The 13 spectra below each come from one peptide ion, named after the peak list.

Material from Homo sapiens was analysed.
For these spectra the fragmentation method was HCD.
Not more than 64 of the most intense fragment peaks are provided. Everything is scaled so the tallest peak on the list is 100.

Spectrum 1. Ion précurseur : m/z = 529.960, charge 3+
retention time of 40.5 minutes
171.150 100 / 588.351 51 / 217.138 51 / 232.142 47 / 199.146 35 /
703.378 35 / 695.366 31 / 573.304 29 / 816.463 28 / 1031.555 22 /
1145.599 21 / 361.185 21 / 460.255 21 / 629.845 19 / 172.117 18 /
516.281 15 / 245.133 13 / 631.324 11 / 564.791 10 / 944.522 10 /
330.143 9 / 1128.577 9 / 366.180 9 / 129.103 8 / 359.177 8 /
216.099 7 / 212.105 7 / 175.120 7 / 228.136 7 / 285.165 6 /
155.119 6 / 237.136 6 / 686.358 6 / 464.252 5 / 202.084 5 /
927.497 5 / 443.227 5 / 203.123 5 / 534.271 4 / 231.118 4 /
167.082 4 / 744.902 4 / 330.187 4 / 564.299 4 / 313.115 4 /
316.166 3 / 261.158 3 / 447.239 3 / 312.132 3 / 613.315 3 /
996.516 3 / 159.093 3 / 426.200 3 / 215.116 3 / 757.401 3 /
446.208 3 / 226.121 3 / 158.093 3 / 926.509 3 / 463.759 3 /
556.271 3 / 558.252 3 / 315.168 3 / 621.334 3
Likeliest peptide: VVMINSQLDKVEGR (0.99)
Elemental formula: C67H118N20O22S
Bonds covered: 13 of 13
Precursor neutral mass: 1586.858 Da
Stretches of unproven order: none
Peak identities: 175.120 is y1; 232.142 is y2; 361.185 is y3; 460.255 is y4; 588.351 is y5; 703.378 is y6; 816.463 is y7; 944.522 is y8; 1031.555 is y9; 516.281 is y9(2+); 1145.599 is y10; 573.304 is y10(2+); 629.845 is y11(2+); 695.366 is y12(2+); 744.902 is y13(2+); 199.146 is b2; 330.187 is b3; 158.093 is y1-NH3; 215.116 is y2-NH3; 443.227 is y4-NH3; 686.358 is y6-NH3; 926.509 is y8-H2O; 927.497 is y8-NH3; 463.759 is y8-H2O(2+); 464.252 is y8-NH3(2+); 1128.577 is y10-NH3; 564.299 is y10-H2O(2+); 564.791 is y10-NH3(2+); 621.334 is y11-NH3(2+); 171.150 is a2; 202.084 is NS internal; 203.123 is VM-CO internal; 216.099 is SQ internal; 217.138 is MI-CO internal; 228.136 is IN internal; 231.118 is VM internal; 245.133 is MI internal; 312.132 is NSQ-H2O internal; 315.168 is INS internal; 330.143 is NSQ internal; 359.177 is MIN internal; 446.208 is MINS internal

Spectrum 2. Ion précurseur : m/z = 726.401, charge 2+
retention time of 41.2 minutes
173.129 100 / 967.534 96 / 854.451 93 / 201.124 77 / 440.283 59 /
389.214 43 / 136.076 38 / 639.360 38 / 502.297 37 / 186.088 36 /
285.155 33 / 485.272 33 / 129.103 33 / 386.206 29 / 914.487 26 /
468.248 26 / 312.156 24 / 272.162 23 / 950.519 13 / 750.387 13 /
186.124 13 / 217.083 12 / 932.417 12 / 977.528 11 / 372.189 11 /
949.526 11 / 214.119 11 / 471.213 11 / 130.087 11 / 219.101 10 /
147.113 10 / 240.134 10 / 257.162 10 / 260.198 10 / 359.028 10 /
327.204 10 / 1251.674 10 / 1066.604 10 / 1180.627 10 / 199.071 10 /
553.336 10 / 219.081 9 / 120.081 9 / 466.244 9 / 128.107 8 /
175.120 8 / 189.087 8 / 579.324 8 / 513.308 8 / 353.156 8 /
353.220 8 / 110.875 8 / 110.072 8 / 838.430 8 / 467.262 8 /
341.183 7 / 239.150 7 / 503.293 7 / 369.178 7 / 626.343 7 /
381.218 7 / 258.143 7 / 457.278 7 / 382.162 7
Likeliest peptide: SLANVLSQHLNQK (0.99)
Elemental formula: C62H106N20O20
Bonds covered: 9 of 12
Precursor neutral mass: 1450.787 Da
Stretches of unproven order: S1-L2, S7-Q8, N11-Q12
Peak identities: 147.113 is y1; 389.214 is y3; 502.297 is y4; 639.360 is y5; 854.451 is y7; 967.534 is y8; 1066.604 is y9; 1251.674 is y11; 626.343 is y11(2+); 201.124 is b2; 272.162 is b3; 386.206 is b4; 485.272 is b5; 129.103 is y1-H2O; 130.087 is y1-NH3; 257.162 is y2-H2O; 258.143 is y2-NH3; 372.189 is y3-NH3; 750.387 is y6-NH3; 949.526 is y8-H2O; 369.178 is b4-NH3; 467.262 is b5-H2O; 468.248 is b5-NH3; 173.129 is a2; 457.278 is a5; 186.088 is AN internal; 186.124 is NV-CO internal; 214.119 is NV internal; 285.155 is ANV internal; 327.204 is NVL internal; 353.156 is SQH internal; 466.244 is LSQH internal; 110.072 is imm H

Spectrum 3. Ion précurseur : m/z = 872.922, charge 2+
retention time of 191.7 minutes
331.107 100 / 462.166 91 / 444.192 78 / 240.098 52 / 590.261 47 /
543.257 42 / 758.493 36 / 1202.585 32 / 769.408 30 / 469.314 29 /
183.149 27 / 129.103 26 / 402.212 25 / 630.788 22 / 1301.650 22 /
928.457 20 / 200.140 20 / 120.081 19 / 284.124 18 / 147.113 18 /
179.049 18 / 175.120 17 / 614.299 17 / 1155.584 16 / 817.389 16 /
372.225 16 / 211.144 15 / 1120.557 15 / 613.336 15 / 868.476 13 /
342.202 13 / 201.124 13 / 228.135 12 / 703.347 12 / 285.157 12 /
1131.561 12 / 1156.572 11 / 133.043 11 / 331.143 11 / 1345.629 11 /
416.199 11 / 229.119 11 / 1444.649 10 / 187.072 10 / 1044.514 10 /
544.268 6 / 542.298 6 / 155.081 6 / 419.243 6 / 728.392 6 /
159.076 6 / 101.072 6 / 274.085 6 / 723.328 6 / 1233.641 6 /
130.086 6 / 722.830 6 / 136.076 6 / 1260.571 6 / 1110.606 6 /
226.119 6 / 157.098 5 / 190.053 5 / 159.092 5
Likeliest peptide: (ac)-AC(cam)GLVASNLNLKPGEC(cam) (0.99)
Elemental formula: C72H121N21O25S2
Bonds covered: 11 of 15
Precursor neutral mass: 1743.829 Da
Stretches of unproven order: A1-C2, N8-L9, P13-E15
Peak identities: 179.049 is y1; 462.166 is y4; 590.261 is y5; 703.347 is y6; 817.389 is y7; 1044.514 is y9; 1202.585 is y11; 1301.650 is y12; 274.085 is b2; 331.107 is b3; 444.192 is b4; 543.257 is b5; 614.299 is b6; 928.457 is b9; 1155.584 is b11; 416.199 is a4; 155.081 is PG internal; 159.076 is AS internal; 187.072 is GE internal; 200.140 is NL-CO internal; 228.135 is NL internal; 284.124 is PGE internal; 331.143 is C(cam)GL internal; 469.314 is LNLK internal; 133.043 is imm C(cam)

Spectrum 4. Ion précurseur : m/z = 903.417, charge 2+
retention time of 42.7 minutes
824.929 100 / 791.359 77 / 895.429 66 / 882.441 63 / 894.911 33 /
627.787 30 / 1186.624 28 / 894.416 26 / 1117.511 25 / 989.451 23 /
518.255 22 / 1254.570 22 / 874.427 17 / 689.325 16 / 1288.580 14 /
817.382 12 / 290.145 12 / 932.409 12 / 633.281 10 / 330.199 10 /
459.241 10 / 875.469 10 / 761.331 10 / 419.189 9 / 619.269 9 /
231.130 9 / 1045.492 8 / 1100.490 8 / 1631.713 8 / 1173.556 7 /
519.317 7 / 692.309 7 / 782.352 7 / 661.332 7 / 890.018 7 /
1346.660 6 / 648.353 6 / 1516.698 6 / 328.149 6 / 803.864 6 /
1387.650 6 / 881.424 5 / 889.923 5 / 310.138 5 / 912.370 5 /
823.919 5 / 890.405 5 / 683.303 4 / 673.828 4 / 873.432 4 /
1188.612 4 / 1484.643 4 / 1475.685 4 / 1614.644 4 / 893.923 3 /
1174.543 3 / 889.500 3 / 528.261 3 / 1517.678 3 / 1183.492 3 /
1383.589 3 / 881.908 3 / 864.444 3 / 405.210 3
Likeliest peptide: (pyro)-QIPTEHQDLQDVEDR (0.99)
Elemental formula: C75H116N22O30
Bonds covered: 13 of 14
Precursor neutral mass: 1804.819 Da
Stretches of unproven order: Q1-I2
Peak identities: 290.145 is y2; 419.189 is y3; 518.255 is y4; 633.281 is y5; 874.427 is y7; 989.451 is y8; 1117.511 is y9; 1254.570 is y10; 627.787 is y10(2+); 692.309 is y11(2+); 1484.643 is y12; 791.359 is y13(2+); 689.325 is b6; 817.382 is b7; 932.409 is b8; 1045.492 is b9; 1173.556 is b10; 1288.580 is b11; 1387.650 is b12; 1516.698 is b13; 1631.713 is b14; 1100.490 is y9-NH3; 619.269 is y10-NH3(2+); 683.303 is y11-H2O(2+); 782.352 is y13-H2O(2+); 405.210 is b4-H2O; 661.332 is a6; 894.416 is precursor-H2O(2+); 894.911 is precursor-NH3(2+); 310.138 is PTE-H2O internal; 328.149 is PTE internal

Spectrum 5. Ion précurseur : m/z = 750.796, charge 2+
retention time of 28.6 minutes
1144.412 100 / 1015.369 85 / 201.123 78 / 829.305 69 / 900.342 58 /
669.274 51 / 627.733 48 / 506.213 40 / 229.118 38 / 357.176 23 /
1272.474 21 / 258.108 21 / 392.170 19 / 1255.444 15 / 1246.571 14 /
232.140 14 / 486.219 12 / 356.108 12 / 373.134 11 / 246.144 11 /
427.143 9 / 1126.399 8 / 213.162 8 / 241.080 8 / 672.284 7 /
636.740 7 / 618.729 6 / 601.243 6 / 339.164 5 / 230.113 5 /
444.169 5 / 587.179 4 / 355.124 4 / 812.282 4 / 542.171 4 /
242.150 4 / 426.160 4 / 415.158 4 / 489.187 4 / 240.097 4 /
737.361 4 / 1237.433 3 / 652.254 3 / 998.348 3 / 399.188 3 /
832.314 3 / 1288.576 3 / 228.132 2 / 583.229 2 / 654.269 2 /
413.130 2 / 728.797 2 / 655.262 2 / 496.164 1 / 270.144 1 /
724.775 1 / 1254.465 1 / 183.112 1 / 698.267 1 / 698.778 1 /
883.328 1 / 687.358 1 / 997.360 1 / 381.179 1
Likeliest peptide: DLQEDAC(cam)YNC(cam)GR (0.99)
Elemental formula: C58H89N19O24S2
Bonds covered: 9 of 11
Precursor neutral mass: 1499.577 Da
Stretches of unproven order: D1-L2, G11-R12
Peak identities: 232.140 is y2; 392.170 is y3; 506.213 is y4; 669.274 is y5; 829.305 is y6; 415.158 is y6(2+); 900.342 is y7; 1015.369 is y8; 1144.412 is y9; 1272.474 is y10; 636.740 is y10(2+); 229.118 is b2; 357.176 is b3; 486.219 is b4; 601.243 is b5; 672.284 is b6; 832.314 is b7; 489.187 is y4-NH3; 652.254 is y5-NH3; 812.282 is y6-NH3; 997.360 is y8-H2O; 998.348 is y8-NH3; 1126.399 is y9-H2O; 1254.465 is y10-H2O; 1255.444 is y10-NH3; 627.733 is y10-H2O(2+); 339.164 is b3-H2O; 583.229 is b5-H2O; 654.269 is b6-H2O; 655.262 is b6-NH3; 201.123 is a2; 230.113 is QE-CO internal; 240.097 is QE-H2O internal; 242.150 is LQ internal; 258.108 is QE internal; 355.124 is QED-H2O internal; 373.134 is QED internal; 444.169 is QEDA internal

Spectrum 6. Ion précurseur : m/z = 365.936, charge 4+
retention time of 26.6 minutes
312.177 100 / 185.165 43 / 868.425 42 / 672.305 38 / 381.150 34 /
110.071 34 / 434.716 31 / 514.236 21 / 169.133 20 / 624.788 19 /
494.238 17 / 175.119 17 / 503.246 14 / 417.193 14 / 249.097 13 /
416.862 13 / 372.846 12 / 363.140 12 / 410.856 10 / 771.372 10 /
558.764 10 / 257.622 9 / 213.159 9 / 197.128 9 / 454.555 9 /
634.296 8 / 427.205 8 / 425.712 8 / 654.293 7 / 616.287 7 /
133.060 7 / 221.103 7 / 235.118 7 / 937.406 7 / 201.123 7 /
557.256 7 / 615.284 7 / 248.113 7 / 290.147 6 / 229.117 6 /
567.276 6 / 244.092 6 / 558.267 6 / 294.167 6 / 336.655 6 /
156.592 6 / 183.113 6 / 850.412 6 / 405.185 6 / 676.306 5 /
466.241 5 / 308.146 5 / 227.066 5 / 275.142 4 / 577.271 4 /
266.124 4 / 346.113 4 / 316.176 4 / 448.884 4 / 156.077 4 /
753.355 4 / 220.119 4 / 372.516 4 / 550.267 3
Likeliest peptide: VLDQHPVGTSDHR (0.99)
Elemental formula: C61H97N21O21
Bonds covered: 12 of 12
Precursor neutral mass: 1459.715 Da
Stretches of unproven order: none
Peak identities: 175.119 is y1; 312.177 is y2; 156.592 is y2(2+); 427.205 is y3; 514.236 is y4; 257.622 is y4(2+); 615.284 is y5; 308.146 is y5(2+); 672.305 is y6; 336.655 is y6(2+); 771.372 is y7; 868.425 is y8; 434.716 is y8(2+); 290.147 is y8(3+); 503.246 is y9(2+); 567.276 is y10(2+); 624.788 is y11(2+); 416.862 is y11(3+); 454.555 is y12(3+); 213.159 is b2; 294.167 is y2-H2O; 654.293 is y6-H2O; 850.412 is y8-H2O; 425.712 is y8-H2O(2+); 494.238 is y9-H2O(2+); 558.267 is y10-H2O(2+); 558.764 is y10-NH3(2+); 185.165 is a2; 169.133 is PV-CO internal; 197.128 is PV internal; 201.123 is LD-CO internal; 229.117 is LD internal; 235.118 is HP internal; 244.092 is DQ internal; 266.124 is QH internal; 381.150 is DQH internal; 557.256 is PVGTSD internal; 110.071 is imm H; 417.193 is y11(3+) M+1

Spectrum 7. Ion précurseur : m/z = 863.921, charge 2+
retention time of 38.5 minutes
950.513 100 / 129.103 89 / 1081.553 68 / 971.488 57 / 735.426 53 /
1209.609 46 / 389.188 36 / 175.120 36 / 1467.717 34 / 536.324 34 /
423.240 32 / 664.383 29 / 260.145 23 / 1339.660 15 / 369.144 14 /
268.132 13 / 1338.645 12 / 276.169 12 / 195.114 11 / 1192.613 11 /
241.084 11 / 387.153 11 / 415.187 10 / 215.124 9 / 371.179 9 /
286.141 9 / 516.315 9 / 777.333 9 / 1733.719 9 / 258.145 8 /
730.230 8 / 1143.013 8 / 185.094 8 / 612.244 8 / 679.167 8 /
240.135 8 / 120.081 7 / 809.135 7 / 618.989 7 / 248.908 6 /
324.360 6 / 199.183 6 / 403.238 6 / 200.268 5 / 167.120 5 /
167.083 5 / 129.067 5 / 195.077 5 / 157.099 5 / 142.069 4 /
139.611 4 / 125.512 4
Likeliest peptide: MKEEQMSQAQLFTR (0.99)
Elemental formula: C72H119N21O24S2
Bonds covered: 11 of 13
Precursor neutral mass: 1725.827 Da
Stretches of unproven order: M1-K2, S7-Q8
Peak identities: 175.120 is y1; 276.169 is y2; 423.240 is y3; 536.324 is y4; 664.383 is y5; 735.426 is y6; 950.513 is y8; 1081.553 is y9; 1209.609 is y10; 260.145 is b2; 389.188 is b3; 777.333 is b6; 371.179 is b3-H2O; 240.135 is KE-H2O internal; 258.145 is KE internal; 369.144 is EEQ-H2O internal; 387.153 is EEQ internal; 120.081 is imm F

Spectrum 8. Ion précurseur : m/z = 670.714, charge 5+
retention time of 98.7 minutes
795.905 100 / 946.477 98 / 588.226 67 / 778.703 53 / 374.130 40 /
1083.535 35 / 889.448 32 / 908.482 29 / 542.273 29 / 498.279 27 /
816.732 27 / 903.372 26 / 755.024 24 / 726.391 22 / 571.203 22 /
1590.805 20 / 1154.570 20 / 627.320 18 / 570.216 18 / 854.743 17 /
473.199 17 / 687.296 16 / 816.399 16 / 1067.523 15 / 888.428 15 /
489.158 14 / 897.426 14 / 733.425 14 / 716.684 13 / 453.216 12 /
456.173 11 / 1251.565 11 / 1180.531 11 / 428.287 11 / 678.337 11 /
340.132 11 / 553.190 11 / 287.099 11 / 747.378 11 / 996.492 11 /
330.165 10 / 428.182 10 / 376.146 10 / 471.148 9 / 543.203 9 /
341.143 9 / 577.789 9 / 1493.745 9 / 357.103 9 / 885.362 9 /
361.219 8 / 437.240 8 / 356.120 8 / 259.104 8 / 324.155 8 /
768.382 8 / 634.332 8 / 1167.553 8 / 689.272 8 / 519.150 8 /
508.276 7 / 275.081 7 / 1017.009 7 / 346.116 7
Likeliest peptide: VDSGNDVTDIADDGC(cam)PKPPEIAHGYVEHSVR (0.99)
Elemental formula: C141H217N41O52S
Bonds covered: 21 of 30
Precursor neutral mass: 3348.534 Da
Stretches of unproven order: V1-N5, G14-C15, P16-K17, P19-E20, S29-R31
Peak identities: 361.219 is y3; 498.279 is y4; 627.320 is y5; 726.391 is y6; 889.448 is y7; 946.477 is y8; 1083.535 is y9; 542.273 is y9(2+); 1154.570 is y10; 577.789 is y10(2+); 634.332 is y11(2+); 1493.745 is y13; 747.378 is y13(2+); 1590.805 is y14; 795.905 is y14(2+); 908.482 is y16(2+); 1017.009 is y18(2+); 678.337 is y18(3+); 716.684 is y19(3+); 755.024 is y20(3+); 1167.553 is y21(2+); 778.703 is y21(3+); 816.399 is y22(3+); 854.743 is y23(3+); 888.428 is y24(3+); 473.199 is b5; 588.226 is b6; 687.296 is b7; 903.372 is b9; 341.143 is b4-H2O; 456.173 is b5-NH3; 570.216 is b6-H2O; 571.203 is b6-NH3; 885.362 is b9-H2O; 259.104 is SGN internal; 287.099 is GND internal; 324.155 is PPE internal; 330.165 is TDI internal; 374.130 is DSGN internal; 437.240 is PPEI internal; 508.276 is PPEIA internal; 816.732 is y22(3+) M+1

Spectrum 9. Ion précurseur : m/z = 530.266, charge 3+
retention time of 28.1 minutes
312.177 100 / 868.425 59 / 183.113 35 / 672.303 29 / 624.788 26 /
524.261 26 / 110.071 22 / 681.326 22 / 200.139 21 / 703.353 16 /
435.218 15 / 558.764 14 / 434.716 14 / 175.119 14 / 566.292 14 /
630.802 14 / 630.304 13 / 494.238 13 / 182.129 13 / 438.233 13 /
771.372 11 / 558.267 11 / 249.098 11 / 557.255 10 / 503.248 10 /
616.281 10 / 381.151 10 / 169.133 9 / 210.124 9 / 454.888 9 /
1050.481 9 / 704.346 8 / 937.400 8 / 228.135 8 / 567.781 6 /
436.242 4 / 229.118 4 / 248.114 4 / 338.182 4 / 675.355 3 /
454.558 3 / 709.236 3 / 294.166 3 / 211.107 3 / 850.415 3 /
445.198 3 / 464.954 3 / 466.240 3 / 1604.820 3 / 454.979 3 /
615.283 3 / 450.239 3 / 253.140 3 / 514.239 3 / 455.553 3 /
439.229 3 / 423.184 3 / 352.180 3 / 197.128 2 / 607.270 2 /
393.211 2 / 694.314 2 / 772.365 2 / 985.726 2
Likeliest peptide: QVLDQHPVGTSDHR (0.99)
Elemental formula: C66H105N23O23
Bonds covered: 10 of 13
Precursor neutral mass: 1587.776 Da
Stretches of unproven order: Q1-V2, D4-Q5, S11-D12
Peak identities: 175.119 is y1; 312.177 is y2; 514.239 is y4; 615.283 is y5; 672.303 is y6; 771.372 is y7; 868.425 is y8; 434.716 is y8(2+); 503.248 is y9(2+); 624.788 is y11(2+); 681.326 is y12(2+); 454.558 is y12(3+); 228.135 is b2; 294.166 is y2-H2O; 850.415 is y8-H2O; 494.238 is y9-H2O(2+); 558.267 is y10-H2O(2+); 558.764 is y10-NH3(2+); 616.281 is y11-NH3(2+); 210.124 is b2-H2O; 211.107 is b2-NH3; 438.233 is b4-H2O; 566.292 is b5-H2O; 703.353 is b6-H2O; 352.180 is b6-H2O(2+); 450.239 is b8-H2O(2+); 630.304 is b12-H2O(2+); 630.802 is b12-NH3(2+); 200.139 is a2; 524.261 is precursor-H2O(3+); 169.133 is PV-CO internal; 197.128 is PV internal; 229.118 is LD internal; 381.151 is DQH internal; 557.255 is PVGTSD internal; 110.071 is imm H; 435.218 is y8(2+) M+1

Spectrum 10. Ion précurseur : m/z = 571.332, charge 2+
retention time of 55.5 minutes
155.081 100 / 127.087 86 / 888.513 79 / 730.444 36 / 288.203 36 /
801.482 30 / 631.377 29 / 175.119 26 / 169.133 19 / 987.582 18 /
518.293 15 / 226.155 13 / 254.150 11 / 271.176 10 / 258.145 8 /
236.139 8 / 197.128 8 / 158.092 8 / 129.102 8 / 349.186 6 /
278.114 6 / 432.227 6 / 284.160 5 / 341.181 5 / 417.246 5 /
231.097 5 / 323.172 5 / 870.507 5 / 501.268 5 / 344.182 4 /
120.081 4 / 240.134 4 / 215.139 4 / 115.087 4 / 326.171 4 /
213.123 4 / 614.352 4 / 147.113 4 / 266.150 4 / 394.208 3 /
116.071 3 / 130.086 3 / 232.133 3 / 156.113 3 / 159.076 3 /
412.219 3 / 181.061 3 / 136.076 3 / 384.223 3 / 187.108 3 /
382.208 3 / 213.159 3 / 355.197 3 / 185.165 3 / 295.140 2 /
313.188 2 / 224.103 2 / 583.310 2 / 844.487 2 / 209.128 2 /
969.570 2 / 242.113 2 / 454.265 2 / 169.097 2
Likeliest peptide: GPVSAVLTELR (0.99)
Elemental formula: C50H88N14O16
Bonds covered: 9 of 10
Precursor neutral mass: 1140.649 Da
Stretches of unproven order: G1-P2
Peak identities: 175.119 is y1; 288.203 is y2; 417.246 is y3; 518.293 is y4; 631.377 is y5; 730.444 is y6; 801.482 is y7; 888.513 is y8; 987.582 is y9; 155.081 is b2; 254.150 is b3; 341.181 is b4; 412.219 is b5; 158.092 is y1-NH3; 271.176 is y2-NH3; 501.268 is y4-NH3; 614.352 is y5-NH3; 870.507 is y8-H2O; 969.570 is y9-H2O; 236.139 is b3-H2O; 323.172 is b4-H2O; 394.208 is b5-H2O; 127.087 is a2; 226.155 is a3; 313.188 is a4; 384.223 is a5; 159.076 is SA internal; 169.097 is VS-H2O internal; 169.133 is PV-CO internal; 185.165 is VL-CO internal; 187.108 is VS internal; 197.128 is PV internal; 213.159 is VL internal; 215.139 is LT internal; 231.097 is TE internal; 240.134 is VSA-H2O internal; 258.145 is VSA internal; 266.150 is PVS-H2O internal; 284.160 is PVS internal; 326.171 is LTE-H2O internal; 344.182 is LTE internal; 355.197 is PVSA internal; 454.265 is PVSAV internal

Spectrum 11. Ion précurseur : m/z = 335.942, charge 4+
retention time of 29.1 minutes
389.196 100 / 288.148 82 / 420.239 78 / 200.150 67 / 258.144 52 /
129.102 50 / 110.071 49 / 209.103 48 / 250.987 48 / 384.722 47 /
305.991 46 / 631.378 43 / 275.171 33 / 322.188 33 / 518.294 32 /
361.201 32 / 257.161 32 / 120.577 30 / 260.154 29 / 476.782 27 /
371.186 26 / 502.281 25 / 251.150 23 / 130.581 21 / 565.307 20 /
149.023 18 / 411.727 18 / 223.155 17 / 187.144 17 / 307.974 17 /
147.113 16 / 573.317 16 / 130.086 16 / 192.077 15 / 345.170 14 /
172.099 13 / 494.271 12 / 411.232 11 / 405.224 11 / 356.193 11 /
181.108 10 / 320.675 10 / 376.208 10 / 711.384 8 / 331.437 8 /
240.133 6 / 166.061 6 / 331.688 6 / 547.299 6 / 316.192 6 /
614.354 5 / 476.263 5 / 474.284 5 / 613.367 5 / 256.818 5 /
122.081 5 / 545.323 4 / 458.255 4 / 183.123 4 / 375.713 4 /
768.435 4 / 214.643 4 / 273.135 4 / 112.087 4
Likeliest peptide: RMTLAHIKDQK (0.99)
Elemental formula: C57H101N19O16S
Bonds covered: 8 of 10
Precursor neutral mass: 1339.739 Da
Stretches of unproven order: R1-M2, K8-D9
Peak identities: 147.113 is y1; 275.171 is y2; 518.294 is y4; 631.378 is y5; 316.192 is y5(2+); 768.435 is y6; 384.722 is y6(2+); 256.818 is y6(3+); 420.239 is y7(2+); 476.782 is y8(2+); 288.148 is b2; 389.196 is b3; 502.281 is b4; 573.317 is b5; 129.102 is y1-H2O; 130.086 is y1-NH3; 257.161 is y2-H2O; 258.144 is y2-NH3; 613.367 is y5-H2O; 614.354 is y5-NH3; 375.713 is y6-H2O(2+); 376.208 is y6-NH3(2+); 411.232 is y7-H2O(2+); 411.727 is y7-NH3(2+); 371.186 is b3-H2O; 260.154 is a2; 361.201 is a3; 474.284 is a4; 545.323 is a5; 331.437 is precursor-H2O(4+); 331.688 is precursor-NH3(4+); 181.108 is AH-CO internal; 209.103 is AH internal; 223.155 is HI-CO internal; 251.150 is HI internal; 322.188 is LAH internal; 494.271 is HIKD internal; 110.071 is imm H; 112.087 is imm R-NH3

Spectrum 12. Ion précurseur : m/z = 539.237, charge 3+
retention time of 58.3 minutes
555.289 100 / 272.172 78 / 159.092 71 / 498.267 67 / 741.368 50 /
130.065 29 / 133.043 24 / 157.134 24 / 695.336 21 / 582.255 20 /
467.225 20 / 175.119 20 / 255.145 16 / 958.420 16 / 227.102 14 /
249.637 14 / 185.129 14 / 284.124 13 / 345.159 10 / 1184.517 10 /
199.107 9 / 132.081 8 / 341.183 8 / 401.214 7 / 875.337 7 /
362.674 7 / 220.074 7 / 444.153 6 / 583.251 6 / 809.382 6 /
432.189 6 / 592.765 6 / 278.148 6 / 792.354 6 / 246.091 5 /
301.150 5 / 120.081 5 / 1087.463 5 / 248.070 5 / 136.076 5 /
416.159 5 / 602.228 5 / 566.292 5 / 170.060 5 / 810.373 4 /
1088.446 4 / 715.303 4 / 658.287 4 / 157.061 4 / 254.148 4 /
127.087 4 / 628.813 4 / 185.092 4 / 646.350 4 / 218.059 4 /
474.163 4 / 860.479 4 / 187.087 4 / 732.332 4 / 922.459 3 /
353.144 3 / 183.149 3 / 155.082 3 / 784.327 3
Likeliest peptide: ALC(cam)SPEGC(cam)WGPEPR (0.99)
Elemental formula: C68H102N20O22S2
Bonds covered: 12 of 13
Precursor neutral mass: 1614.689 Da
Stretches of unproven order: A1-L2
Peak identities: 175.119 is y1; 272.172 is y2; 401.214 is y3; 498.267 is y4; 249.637 is y4(2+); 555.289 is y5; 278.148 is y5(2+); 741.368 is y6; 958.420 is y8; 1087.463 is y9; 1184.517 is y10; 592.765 is y10(2+); 185.129 is b2; 345.159 is b3; 432.189 is b4; 658.287 is b6; 715.303 is b7; 875.337 is b8; 255.145 is y2-NH3; 362.674 is y6-NH3(2+); 157.134 is a2; 127.087 is GP-CO internal; 155.082 is GP internal; 185.092 is SP internal; 199.107 is PE-CO internal; 218.059 is GC(cam) internal; 220.074 is C(cam)S-CO internal; 227.102 is PE internal; 248.070 is C(cam)S internal; 284.124 is PEG internal; 444.153 is PEGC(cam) internal; 474.163 is C(cam)SPE internal; 133.043 is imm C(cam); 159.092 is imm W

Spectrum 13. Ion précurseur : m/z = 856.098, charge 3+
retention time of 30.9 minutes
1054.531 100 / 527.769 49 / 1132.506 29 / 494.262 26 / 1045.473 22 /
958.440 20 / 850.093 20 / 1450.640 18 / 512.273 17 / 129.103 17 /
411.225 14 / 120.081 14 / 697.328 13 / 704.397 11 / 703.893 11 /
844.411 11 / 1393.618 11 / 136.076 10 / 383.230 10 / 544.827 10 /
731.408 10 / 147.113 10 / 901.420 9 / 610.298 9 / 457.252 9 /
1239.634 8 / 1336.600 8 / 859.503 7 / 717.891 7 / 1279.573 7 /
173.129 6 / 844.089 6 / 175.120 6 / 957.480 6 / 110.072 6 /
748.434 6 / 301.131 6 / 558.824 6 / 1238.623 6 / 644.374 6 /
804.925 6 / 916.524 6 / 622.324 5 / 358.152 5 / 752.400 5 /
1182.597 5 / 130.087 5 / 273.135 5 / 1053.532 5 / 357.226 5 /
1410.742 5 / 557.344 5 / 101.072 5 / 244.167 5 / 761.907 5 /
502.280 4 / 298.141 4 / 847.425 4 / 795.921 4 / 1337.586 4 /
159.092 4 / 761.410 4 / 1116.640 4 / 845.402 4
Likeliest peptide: SLRISSSKGSLGGGFSSGGFSGGSFSR (0.99)
Elemental formula: C109H172N34O38
Bonds covered: 18 of 26
Precursor neutral mass: 2565.272 Da
Stretches of unproven order: S1-R3, I4-S5, G19-F20, G22-S26
Peak identities: 175.120 is y1; 610.298 is y6; 697.328 is y7; 901.420 is y9; 958.440 is y10; 1045.473 is y11; 1132.506 is y12; 1279.573 is y13; 1336.600 is y14; 1393.618 is y15; 1450.640 is y16; 357.226 is b3; 557.344 is b5; 644.374 is b6; 731.408 is b7; 859.503 is b8; 916.524 is b9; 502.280 is b10(2+); 1116.640 is b11; 558.824 is b11(2+); 717.891 is b15(2+); 761.410 is b16(2+); 804.925 is b17(2+); 752.400 is b16-H2O(2+); 795.921 is b17-H2O(2+); 173.129 is a2; 850.093 is precursor-H2O(3+); 120.081 is imm F; 761.907 is b16(2+) M+1